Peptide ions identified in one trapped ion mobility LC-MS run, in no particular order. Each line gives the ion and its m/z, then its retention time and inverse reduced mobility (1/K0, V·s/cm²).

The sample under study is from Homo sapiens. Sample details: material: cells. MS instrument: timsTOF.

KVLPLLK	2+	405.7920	31.4	0.784
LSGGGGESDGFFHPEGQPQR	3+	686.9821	32.5	0.900
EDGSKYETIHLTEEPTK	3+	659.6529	27.1	0.906
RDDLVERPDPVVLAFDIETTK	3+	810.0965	70.4	0.981
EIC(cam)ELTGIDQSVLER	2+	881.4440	59.5	1.108
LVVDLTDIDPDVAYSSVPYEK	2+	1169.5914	79.4	1.280
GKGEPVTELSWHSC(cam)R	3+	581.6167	26.2	0.882
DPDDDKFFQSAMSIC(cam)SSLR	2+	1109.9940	72.7	1.226
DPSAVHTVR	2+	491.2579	13.6	0.847
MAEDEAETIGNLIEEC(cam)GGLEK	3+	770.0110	75.6	0.975
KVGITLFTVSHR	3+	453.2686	38.9	0.787
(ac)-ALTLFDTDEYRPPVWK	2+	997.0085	84.9	1.221
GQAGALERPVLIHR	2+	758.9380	25.5	1.088
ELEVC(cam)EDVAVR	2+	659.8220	38.5	0.960
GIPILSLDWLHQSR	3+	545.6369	81.2	0.840
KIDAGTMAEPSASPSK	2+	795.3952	16.9	1.052
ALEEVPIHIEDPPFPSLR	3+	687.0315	74.0	0.877
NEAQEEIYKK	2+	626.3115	9.5	0.942
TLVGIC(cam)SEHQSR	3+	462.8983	17.7	0.790
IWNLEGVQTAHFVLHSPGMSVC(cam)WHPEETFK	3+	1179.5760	73.9	1.277
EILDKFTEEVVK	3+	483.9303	51.9	0.820
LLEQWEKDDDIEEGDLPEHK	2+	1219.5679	45.0	1.260
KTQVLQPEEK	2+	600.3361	9.1	0.955
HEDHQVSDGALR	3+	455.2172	7.8	0.797
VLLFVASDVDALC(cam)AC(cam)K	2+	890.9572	77.2	1.133
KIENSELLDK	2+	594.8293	17.0	0.925
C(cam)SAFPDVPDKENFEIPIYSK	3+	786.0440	67.3	0.932
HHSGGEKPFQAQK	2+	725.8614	6.6	0.997
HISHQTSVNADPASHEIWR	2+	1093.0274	22.3	1.226
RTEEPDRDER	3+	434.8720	6.4	0.787
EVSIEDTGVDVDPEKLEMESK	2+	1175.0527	56.0	1.343
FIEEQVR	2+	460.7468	20.5	0.832
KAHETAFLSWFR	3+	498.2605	56.0	0.777
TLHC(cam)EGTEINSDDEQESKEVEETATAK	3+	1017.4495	26.4	1.049
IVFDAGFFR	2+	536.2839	70.3	0.870
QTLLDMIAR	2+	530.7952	67.7	0.873
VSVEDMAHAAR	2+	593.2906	25.0	0.933
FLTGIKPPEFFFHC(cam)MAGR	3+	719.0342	73.9	1.000
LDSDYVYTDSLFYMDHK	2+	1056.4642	65.4	1.251
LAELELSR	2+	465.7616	33.7	0.837
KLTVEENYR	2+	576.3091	14.5	0.945
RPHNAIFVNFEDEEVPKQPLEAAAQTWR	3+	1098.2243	63.2	1.125
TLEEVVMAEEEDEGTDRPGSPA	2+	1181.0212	55.7	1.257
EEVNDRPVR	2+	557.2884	7.6	0.892
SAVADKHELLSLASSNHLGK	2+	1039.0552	35.9	1.235
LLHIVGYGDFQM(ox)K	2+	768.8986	48.6	1.048
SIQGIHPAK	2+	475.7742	9.7	0.830
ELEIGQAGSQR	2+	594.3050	21.2	0.898
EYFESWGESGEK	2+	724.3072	41.7	1.002
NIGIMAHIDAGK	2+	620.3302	36.8	0.946
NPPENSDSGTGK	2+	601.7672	6.8	0.875
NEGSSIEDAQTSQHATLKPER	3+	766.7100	43.9	0.944
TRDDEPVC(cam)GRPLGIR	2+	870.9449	21.9	1.074
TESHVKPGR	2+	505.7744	3.4	0.860
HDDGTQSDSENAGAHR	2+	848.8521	6.4	1.064
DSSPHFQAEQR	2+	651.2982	11.1	0.945